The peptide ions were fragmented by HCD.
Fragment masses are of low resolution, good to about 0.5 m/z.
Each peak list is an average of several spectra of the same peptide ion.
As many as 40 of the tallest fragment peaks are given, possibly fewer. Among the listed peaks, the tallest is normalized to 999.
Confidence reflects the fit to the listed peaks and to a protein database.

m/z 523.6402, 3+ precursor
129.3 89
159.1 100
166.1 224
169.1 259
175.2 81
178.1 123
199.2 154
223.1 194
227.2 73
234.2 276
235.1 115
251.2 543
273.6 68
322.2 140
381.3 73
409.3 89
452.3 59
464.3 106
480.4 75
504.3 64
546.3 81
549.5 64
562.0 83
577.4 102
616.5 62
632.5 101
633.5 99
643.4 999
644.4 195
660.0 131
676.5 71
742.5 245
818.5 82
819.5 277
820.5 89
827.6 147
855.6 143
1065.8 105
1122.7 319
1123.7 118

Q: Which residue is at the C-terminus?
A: Arginine, symbol R.

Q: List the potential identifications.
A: LHPVGPLLVPHYAR
Estimated confidence: 99%

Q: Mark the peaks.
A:
643.4,y5
251.2,b2
1122.7,y10
742.5,y6
644.4,y5 iso1
223.1,a2
827.6,b8
855.6,y7
322.2,y5++
660.0,y12++
1123.7,y10 iso1
1065.8,y9
409.3,y3
562.0,y10++
175.2,y1
546.3,y4
273.6,y4++
504.3,b5